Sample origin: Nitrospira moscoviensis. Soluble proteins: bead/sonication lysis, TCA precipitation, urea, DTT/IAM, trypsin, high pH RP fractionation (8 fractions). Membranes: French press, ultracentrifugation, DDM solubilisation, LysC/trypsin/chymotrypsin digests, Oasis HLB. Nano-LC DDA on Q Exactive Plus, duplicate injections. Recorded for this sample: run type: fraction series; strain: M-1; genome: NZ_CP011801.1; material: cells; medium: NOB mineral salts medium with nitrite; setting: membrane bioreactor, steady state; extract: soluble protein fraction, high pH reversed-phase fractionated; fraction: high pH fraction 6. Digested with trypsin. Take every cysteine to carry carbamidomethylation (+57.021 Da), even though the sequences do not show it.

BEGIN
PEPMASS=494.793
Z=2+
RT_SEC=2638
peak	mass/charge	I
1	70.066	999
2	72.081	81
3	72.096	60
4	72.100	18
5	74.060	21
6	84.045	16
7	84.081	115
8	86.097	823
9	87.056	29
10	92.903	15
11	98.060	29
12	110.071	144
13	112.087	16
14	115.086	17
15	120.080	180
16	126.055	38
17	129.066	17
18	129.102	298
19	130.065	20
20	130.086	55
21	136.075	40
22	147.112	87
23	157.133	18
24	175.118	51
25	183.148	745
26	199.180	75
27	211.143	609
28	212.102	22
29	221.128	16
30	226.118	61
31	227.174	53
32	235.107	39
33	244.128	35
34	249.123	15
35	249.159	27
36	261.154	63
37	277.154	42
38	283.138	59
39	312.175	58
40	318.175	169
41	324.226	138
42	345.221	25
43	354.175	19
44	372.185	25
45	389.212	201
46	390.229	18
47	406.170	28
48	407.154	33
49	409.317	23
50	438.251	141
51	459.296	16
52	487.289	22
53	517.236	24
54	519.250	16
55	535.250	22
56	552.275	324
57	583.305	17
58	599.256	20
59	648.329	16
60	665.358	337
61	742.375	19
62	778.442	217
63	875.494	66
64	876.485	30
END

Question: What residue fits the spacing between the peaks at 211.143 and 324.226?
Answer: Peak-to-peak difference 113.083; matches leucine or isoleucine (L/I), residue mass 113.084.

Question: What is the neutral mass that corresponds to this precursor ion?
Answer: In daltons, 987.571, from (m/z − 1.00728) × 2.

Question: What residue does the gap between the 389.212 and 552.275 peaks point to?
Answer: With a residue mass of 163.063, tyrosine (Y) matches the gap of 163.063.

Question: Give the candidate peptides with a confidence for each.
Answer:
1. LPLIYAGNK - confident, 99%

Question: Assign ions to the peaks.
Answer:
- 147.112: y1
- 261.154: y2
- 318.175: y3
- 389.212: y4
- 552.275: y5
- 665.358: y6
- 778.442: y7
- 875.494: y8
- 438.251: y8²⁺
- 211.143: b2
- 324.226: b3
- 129.102: y1-H2O
- 130.086: y1-NH3
- 244.128: y2-NH3
- 372.185: y4-NH3
- 535.250: y5-NH3
- 648.329: y6-NH3
- 183.148: a2
- 129.066: AG internal
- 199.180: LI-CO internal
- 227.174: LI internal
- 235.107: YA internal
- 249.159: IY-CO internal
- 277.154: IY internal
- 406.170: YAGN internal
- 487.289: PLIY internal
- 70.066: imm(P)
- 84.081: imm(K-NH3)
- 86.097: imm(L/I)
- 87.056: imm(N)
- 136.075: imm(Y)

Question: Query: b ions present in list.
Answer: b2 and b3.

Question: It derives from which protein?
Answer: Methylaspartate mutase (NITMOv2_3302, A0A0K2GFF6), residues 202 to 210.

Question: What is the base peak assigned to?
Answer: It is imm(P) at m/z 70.066: the immonium ion of proline.

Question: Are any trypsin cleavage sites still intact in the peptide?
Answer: No missed cleavages.